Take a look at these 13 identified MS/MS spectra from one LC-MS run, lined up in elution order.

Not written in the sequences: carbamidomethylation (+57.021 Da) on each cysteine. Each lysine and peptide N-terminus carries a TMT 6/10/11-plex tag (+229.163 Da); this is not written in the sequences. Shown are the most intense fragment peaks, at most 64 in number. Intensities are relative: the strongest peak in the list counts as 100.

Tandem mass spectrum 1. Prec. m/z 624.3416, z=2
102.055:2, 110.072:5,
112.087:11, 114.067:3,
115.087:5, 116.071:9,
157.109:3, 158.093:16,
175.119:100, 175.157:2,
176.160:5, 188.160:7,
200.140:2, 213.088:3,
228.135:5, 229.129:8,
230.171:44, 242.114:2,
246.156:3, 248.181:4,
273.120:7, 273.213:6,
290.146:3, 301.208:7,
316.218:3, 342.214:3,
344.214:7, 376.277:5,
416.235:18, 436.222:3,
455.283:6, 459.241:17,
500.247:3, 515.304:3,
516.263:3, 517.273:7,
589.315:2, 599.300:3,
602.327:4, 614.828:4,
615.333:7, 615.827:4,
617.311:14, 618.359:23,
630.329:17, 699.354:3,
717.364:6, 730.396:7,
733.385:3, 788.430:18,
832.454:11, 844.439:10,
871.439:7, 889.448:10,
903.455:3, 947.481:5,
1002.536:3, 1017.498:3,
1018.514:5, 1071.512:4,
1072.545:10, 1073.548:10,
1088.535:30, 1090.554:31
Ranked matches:
  ADVDSATLAR	0.99
Protein's organism: Oreochromis niloticus
Measured neutral mass: 1246.669 Da
Assigned peaks:
y1 +R	175.12
y2 +A	246.16
y6	618.36
y7 +D	733.39
y8 +V	832.45
y9 +D	947.48
b1 +A	301.21
b2 +D	416.24
b3 +V	515.30
b4 +D	630.33
b5 +S	717.36
b7 +AT	889.45
b8 +L	1002.54
y1-H2O	157.11
y1-NH3	158.09
y2-NH3	229.13
y3-NH3	342.21
b5-H2O	699.35
b7-H2O	871.44
a1	273.21
parent-H2O 2+	615.33
parent-NH3 2+	615.83
immonium R-NH3	112.09
whole tag	230.17

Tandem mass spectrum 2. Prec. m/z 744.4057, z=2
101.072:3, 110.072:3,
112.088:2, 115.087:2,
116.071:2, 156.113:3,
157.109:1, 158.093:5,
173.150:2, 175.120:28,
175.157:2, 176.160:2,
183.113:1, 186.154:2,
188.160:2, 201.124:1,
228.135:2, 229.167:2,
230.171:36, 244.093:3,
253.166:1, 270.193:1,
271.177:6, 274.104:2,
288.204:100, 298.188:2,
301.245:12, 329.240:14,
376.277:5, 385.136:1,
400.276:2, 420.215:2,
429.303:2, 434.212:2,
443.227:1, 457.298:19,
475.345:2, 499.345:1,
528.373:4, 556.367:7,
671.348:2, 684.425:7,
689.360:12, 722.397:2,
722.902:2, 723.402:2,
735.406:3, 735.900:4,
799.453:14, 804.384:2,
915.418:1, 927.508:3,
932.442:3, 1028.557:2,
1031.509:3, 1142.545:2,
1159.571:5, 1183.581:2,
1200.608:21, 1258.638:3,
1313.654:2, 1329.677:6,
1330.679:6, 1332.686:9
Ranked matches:
  VQVQDQTGDIR	0.99
Measured neutral mass: 1486.797 Da
Assigned peaks:
y1 +R	175.12
y2 +I	288.20
y6	689.36
y7 +D	804.38
y8 +Q	932.44
y9 +V	1031.51
y10 +Q	1159.57
b1 +V	329.24
b2 +Q	457.30
b3 +V	556.37
b4 +Q	684.43
b5 +D	799.45
b6 +Q	927.51
b7 +T	1028.56
b9 +GD	1200.61
y1-H2O	157.11
y1-NH3	158.09
y2-H2O	270.19
y2-NH3	271.18
y4-NH3	443.23
y6-H2O	671.35
y8-NH3	915.42
y10-NH3	1142.55
b9-NH3	1183.58
a1	301.25
a2	429.30
a3	528.37
parent-H2O 2+	735.41
int QV	228.14
int QD	244.09
int TGD	274.10
immonium Q	101.07
immonium R-NH3	112.09
whole tag	230.17

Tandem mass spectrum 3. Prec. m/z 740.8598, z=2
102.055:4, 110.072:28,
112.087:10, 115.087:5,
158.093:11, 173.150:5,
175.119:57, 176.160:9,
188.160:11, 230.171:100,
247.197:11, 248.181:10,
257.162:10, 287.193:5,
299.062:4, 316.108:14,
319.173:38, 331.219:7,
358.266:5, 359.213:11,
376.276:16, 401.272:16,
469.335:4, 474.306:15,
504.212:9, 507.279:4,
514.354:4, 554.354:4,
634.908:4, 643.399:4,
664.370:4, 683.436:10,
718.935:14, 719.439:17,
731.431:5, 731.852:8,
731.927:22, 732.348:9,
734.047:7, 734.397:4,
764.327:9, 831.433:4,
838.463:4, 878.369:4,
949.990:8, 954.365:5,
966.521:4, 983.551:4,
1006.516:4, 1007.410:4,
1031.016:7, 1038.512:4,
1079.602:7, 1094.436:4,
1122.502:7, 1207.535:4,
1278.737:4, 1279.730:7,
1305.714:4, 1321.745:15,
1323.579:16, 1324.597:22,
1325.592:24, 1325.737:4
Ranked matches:
  ECMNNESLVR	0.99
Protein's organism: Oreochromis niloticus
Measured neutral mass: 1479.705 Da
Assigned peaks:
y1 +R	175.12
y4 +SLV	474.31
y7 +NNE	831.43
y9 +CM	1122.50
b1 +E	359.21
b4 +CMN	764.33
b5 +N	878.37
b6 +E	1007.41
b7 +S	1094.44
b8 +L	1207.54
y1-NH3	158.09
y2-NH3	257.16
a1	331.22
parent-H2O 2+	731.85
parent-NH3 2+	732.35
immonium E	102.06
immonium R-NH3	112.09
whole tag	230.17

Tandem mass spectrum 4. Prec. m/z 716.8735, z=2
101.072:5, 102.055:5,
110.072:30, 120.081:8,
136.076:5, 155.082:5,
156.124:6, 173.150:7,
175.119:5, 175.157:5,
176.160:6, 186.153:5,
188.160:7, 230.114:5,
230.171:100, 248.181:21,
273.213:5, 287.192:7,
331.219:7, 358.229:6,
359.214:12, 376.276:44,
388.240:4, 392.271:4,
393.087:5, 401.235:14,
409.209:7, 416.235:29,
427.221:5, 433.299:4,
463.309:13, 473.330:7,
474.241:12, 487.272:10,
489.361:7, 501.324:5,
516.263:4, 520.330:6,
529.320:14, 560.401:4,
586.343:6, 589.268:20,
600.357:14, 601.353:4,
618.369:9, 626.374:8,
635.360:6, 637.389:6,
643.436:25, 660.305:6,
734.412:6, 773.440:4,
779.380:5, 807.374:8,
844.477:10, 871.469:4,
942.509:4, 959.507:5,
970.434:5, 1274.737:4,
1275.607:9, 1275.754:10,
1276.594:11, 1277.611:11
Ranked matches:
  EDDAFYSK	0.99
Protein's organism: Oreochromis niloticus
Measured neutral mass: 1431.732 Da
Assigned peaks:
y1 +K	376.28
y2 +S	463.31
y3 +Y	626.37
y4 +F	773.44
y5 +A	844.48
y6 +D	959.51
b1 +E	359.21
b2 +D	474.24
b3 +D	589.27
b4 +A	660.31
b5 +F	807.37
b6 +Y	970.43
a1	331.22
a5	779.38
immonium E	102.06
immonium F	120.08
immonium Y	136.08
whole tag	230.17

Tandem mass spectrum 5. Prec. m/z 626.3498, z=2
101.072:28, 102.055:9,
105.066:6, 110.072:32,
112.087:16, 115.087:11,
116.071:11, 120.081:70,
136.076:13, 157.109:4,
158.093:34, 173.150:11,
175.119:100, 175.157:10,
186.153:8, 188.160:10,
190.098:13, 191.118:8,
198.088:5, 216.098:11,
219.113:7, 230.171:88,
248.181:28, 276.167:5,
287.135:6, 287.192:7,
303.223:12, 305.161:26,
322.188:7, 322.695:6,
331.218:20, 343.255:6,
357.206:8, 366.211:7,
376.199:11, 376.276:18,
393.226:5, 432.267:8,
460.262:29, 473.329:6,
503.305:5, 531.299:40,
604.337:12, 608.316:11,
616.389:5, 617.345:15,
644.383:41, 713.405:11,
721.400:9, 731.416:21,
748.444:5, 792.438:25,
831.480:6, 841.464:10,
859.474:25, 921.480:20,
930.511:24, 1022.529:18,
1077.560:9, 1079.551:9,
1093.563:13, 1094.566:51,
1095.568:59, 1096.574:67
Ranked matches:
  TEALSQAFR	0.99
Protein's organism: Oreochromis niloticus
Measured neutral mass: 1250.685 Da
Assigned peaks:
y1 +R	175.12
y2 +F	322.19
y3 +A	393.23
y5 +SQ	608.32
y6 +L	721.40
y7 +A	792.44
y8 +E	921.48
b1 +T	331.22
b2 +E	460.26
b3 +A	531.30
b4 +L	644.38
b5 +S	731.42
b6 +Q	859.47
b7 +A	930.51
y1-H2O	157.11
y1-NH3	158.09
y2-NH3	305.16
y3-NH3	376.20
b5-H2O	713.41
b6-H2O	841.46
a1	303.22
a2	432.27
a3	503.31
a4	616.39
a6	831.48
parent-H2O 2+	617.35
int AF-CO	191.12
int SQ-H2O	198.09
int SQ	216.10
int AF	219.11
int SQA	287.14
immonium Q	101.07
immonium E	102.06
immonium R-NH3	112.09
immonium F	120.08
whole tag	230.17

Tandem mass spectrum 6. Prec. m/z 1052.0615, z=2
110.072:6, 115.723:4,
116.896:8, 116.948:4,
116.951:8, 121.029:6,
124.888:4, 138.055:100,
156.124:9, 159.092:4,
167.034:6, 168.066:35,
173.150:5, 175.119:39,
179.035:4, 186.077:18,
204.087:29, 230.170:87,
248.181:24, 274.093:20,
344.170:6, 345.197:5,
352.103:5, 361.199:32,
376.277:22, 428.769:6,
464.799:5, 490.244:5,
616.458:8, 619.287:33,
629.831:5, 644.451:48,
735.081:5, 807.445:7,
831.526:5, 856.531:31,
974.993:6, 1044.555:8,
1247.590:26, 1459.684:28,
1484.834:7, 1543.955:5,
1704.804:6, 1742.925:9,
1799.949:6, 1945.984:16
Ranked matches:
  GKPDVVVSEDEEWR	0.90
Protein's organism: Oreochromis niloticus
Measured neutral mass: 2102.108 Da
Assigned peaks:
y1 +R	175.12
y2 +W	361.20
y3 +E	490.24
y4 +E	619.29
y10	1247.59
y12 +PD	1459.68
b2 +GK	644.45
b4 +PD	856.53
b10	1484.83
b11 2+ +E	807.45
b12 +E	1742.93
y2-NH3	344.17
a2	616.46
immonium W	159.09
whole tag	230.17

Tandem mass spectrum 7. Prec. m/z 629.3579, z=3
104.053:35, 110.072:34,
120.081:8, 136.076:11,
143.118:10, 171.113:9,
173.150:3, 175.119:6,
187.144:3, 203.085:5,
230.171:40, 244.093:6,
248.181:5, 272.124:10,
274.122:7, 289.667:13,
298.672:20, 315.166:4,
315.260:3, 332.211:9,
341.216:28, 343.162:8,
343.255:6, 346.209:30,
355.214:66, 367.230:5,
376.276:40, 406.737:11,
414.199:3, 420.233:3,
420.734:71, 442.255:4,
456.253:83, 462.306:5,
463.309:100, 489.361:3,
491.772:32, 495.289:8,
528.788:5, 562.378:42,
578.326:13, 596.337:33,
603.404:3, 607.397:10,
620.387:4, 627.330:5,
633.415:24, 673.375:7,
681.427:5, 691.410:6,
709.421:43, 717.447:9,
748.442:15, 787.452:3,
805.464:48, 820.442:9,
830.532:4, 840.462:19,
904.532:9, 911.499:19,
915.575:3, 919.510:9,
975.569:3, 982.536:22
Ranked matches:
  HGATIMAAVGDAVSK	0.99
Protein's organism: Oreochromis niloticus
Measured neutral mass: 1885.052 Da
Assigned peaks:
y1 +K	376.28
y2 +S	463.31
y3 +V	562.38
y4 +A	633.42
y5 +D	748.44
y6 +G	805.46
y7 +V	904.53
y8 +A	975.57
b1 +H	367.23
b3 +GA	495.29
b4 +T	596.34
b4 2+	298.67
b5 +I	709.42
b5 2+	355.21
b6 +M	840.46
b6 2+	420.73
b7 +A	911.50
b7 2+	456.25
b8 +A	982.54
b8 2+	491.77
b11 2+ +VGD	627.33
y6-H2O	787.45
b4-H2O	578.33
b4-H2O 2+	289.67
b5-H2O	691.41
b5-H2O 2+	346.21
a5	681.43
int AV-CO	143.12
int AV	171.11
int MA	203.09
int GDA	244.09
int VGD	272.12
int MAA	274.12
int AVGD	343.16
immonium M	104.05
immonium H	110.07
whole tag	230.17

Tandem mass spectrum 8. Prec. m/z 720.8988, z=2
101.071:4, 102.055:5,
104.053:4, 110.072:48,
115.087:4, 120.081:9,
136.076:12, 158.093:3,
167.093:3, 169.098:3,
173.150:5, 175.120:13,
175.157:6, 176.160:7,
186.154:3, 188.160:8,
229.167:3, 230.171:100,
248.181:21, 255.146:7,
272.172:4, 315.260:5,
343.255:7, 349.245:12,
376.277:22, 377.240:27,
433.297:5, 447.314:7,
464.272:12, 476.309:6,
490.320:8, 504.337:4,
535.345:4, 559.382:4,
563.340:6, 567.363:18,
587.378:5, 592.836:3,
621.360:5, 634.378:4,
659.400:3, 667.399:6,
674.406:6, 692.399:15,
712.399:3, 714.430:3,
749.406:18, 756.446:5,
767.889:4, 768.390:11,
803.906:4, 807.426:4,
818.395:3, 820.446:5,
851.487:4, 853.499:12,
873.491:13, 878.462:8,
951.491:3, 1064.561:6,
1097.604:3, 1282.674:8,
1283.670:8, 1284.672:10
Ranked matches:
  FSVADAMNK	0.99
Protein's organism: Oreochromis niloticus
Measured neutral mass: 1439.783 Da
Assigned peaks:
y1 +K	376.28
y2 +N	490.32
y3 +M	621.36
y4 +A	692.40
y5 +D	807.43
y6 +A	878.46
y8 +SV	1064.56
b1 +F	377.24
b2 +S	464.27
b3 +V	563.34
b4 +A	634.38
b5 +D	749.41
b6 +A	820.45
b7 +M	951.49
a1	349.25
a3	535.35
immonium M	104.05
immonium F	120.08
whole tag	230.17

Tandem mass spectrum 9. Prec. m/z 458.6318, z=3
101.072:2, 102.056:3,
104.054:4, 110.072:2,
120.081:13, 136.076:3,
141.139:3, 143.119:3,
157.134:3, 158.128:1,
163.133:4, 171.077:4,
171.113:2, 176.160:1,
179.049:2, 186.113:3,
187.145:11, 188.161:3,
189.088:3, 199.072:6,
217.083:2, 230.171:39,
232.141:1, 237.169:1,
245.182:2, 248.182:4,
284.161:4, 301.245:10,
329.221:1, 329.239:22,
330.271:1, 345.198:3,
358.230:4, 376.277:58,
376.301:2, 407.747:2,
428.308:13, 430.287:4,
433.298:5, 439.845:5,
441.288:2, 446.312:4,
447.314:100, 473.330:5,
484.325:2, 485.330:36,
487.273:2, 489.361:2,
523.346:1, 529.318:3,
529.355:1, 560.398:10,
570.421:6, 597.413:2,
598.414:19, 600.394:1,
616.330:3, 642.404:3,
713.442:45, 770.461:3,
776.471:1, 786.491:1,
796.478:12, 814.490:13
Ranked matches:
  VVGLDTLAK	0.99
Protein's organism: Oreochromis niloticus
Measured neutral mass: 1372.874 Da
Assigned peaks:
y1 +K	376.28
y2 +A	447.31
y3 +L	560.40
y5 +DT	776.47
b1 +V	329.24
b2 +V	428.31
b3 +G	485.33
b4 +L	598.41
b5 +D	713.44
b6 +T	814.49
y2-NH3	430.29
b6-H2O	796.48
a1	301.25
a4	570.42
a6	786.49
int GL-CO	143.12
int GL	171.11
int DT-CO	189.09
int DT-H2O	199.07
int DT	217.08
whole tag	230.17

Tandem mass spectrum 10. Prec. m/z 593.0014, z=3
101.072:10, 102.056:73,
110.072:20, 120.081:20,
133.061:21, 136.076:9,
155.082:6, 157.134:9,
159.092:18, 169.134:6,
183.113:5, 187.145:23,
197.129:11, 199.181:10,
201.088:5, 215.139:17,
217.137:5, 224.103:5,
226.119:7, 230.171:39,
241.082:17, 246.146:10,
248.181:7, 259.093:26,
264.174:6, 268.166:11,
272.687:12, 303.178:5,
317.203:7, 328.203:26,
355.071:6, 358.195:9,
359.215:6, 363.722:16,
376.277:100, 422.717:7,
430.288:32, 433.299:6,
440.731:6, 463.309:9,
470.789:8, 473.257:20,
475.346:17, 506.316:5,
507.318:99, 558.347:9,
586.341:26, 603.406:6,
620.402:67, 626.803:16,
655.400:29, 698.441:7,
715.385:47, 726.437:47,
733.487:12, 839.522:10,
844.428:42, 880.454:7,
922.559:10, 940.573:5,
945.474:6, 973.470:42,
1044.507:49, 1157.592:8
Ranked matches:
  ENLEEEAIIMK	0.99
Protein's organism: Oreochromis niloticus
Measured neutral mass: 1775.982 Da
Assigned peaks:
y1 +K	376.28
y2 +M	507.32
y3 +I	620.40
y4 +I	733.49
b1 +E	359.22
b2 +N	473.26
b3 +L	586.34
b4 +E	715.39
b5 +E	844.43
b6 +E	973.47
b7 +A	1044.51
b8 +I	1157.59
a3	558.35
a6	945.47
int EA	201.09
int EE-H2O	241.08
int EE	259.09
immonium E	102.06
whole tag	230.17

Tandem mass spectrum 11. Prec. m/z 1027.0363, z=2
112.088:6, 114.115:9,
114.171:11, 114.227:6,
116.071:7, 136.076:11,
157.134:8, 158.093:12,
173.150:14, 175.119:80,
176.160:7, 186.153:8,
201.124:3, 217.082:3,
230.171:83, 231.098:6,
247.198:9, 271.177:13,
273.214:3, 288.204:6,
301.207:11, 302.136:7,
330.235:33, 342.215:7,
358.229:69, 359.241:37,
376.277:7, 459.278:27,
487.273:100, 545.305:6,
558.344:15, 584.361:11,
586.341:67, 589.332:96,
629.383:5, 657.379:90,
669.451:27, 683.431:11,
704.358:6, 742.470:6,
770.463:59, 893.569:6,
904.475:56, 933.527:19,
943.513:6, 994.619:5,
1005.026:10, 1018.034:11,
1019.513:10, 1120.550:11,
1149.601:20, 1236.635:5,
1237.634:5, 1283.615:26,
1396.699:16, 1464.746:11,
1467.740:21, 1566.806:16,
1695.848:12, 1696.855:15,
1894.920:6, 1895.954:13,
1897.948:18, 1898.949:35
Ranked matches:
  QEVAIYTDSLDTEALR	0.99
Protein's organism: Oreochromis niloticus
Measured neutral mass: 2052.058 Da
Assigned peaks:
y1 +R	175.12
y2 +L	288.20
y3 +A	359.24
y5 +TE	589.33
y6 +D	704.36
y8 +SL	904.48
y9 +D	1019.51
y10 +T	1120.55
y11 +Y	1283.62
y12 +I	1396.70
y13 +A	1467.74
y14 +V	1566.81
y15 +E	1695.85
b1 +Q	358.23
b2 +E	487.27
b3 +V	586.34
b4 +A	657.38
b5 +I	770.46
b6 +Y	933.53
b8 +TD	1149.60
b9 +S	1236.64
b11 +LD	1464.75
y1-NH3	158.09
y2-NH3	271.18
y3-NH3	342.22
a1	330.24
a2	459.28
a3	558.34
a4	629.38
a5	742.47
parent-H2O 2+	1018.03
int SL	201.12
int TD	217.08
int TE	231.10
int TEA	302.14
immonium R-NH3	112.09
immonium Y	136.08
whole tag	230.17
b9 isotope	1237.63
y15 isotope	1696.86

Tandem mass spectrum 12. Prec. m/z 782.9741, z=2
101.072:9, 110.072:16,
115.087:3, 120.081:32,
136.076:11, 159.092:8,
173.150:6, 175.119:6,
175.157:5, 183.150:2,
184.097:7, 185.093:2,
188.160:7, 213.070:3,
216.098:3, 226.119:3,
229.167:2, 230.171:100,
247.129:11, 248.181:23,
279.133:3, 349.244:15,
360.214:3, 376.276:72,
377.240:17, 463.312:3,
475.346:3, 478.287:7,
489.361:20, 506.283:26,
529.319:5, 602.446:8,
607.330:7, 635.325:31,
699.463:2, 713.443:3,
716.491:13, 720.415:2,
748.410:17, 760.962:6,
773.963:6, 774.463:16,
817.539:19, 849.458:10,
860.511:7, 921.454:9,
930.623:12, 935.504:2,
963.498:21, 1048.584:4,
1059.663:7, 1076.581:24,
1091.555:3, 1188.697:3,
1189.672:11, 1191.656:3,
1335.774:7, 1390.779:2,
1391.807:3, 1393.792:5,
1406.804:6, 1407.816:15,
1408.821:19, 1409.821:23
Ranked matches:
  FEELTNLIK	0.99
Protein's organism: Oreochromis niloticus
Measured neutral mass: 1563.934 Da
Assigned peaks:
y1 +K	376.28
y2 +I	489.36
y3 +L	602.45
y4 +N	716.49
y5 +T	817.54
y6 +L	930.62
y7 +E	1059.66
y8 +E	1188.70
b1 +F	377.24
b2 +E	506.28
b3 +E	635.33
b4 +L	748.41
b5 +T	849.46
b6 +N	963.50
b7 +L	1076.58
b8 +I	1189.67
y4-NH3	699.46
a1	349.24
a2	478.29
a3	607.33
a4	720.42
a6	935.50
a7	1048.58
parent-H2O 2+	773.96
parent-NH3 2+	774.46
int TN	216.10
immonium F	120.08
whole tag	230.17

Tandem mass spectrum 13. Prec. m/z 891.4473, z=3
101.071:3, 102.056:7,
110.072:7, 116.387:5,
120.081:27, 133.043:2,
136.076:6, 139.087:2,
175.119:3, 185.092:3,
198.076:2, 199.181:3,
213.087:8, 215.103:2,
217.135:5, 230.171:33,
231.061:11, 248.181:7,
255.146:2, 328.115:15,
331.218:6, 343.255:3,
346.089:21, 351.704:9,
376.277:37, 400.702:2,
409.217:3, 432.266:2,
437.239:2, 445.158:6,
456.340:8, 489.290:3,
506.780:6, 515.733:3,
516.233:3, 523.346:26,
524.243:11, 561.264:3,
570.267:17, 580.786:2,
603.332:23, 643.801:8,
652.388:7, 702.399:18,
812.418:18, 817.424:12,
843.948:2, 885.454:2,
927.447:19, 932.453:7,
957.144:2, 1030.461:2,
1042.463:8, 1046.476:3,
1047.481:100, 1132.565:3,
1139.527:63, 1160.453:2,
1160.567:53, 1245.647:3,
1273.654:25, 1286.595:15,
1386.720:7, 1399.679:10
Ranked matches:
  TTGNVDDDLIIFPDDCEFK	0.99
Measured neutral mass: 2671.320 Da
Assigned peaks:
y1 +K	376.28
y2 +F	523.35
y3 +E	652.39
y4 +C	812.42
y5 +D	927.45
y7 +PD	1139.53
y7 2+	570.27
y8 +F	1286.60
y8 2+	643.80
y9 +I	1399.68
b1 +T	331.22
b2 +T	432.27
b3 +G	489.29
b4 +N	603.33
b5 +V	702.40
b6 +D	817.42
b7 +D	932.45
b8 +D	1047.48
b9 +L	1160.57
b10 +I	1273.65
y7-H2O 2+	561.26
b8-NH3	1030.46
a9	1132.57
a10	1245.65
int PD-CO	185.09
int PD	213.09
int VD	215.10
int DD	231.06
int PDD	328.12
int DDD	346.09
int VDDD	445.16
immonium E	102.06
immonium F	120.08
immonium C(cam)	133.04
whole tag	230.17

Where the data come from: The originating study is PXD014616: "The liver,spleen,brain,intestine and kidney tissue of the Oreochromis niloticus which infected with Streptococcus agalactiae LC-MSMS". In terms of species, the sample is from Oreochromis niloticus niloticus. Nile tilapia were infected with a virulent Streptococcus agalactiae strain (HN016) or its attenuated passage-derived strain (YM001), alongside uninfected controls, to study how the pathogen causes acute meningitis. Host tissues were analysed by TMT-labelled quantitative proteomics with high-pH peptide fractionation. The proteins underwent trypsin digestion. Fragment spectra were generated by HCD and measured on Q Exactive.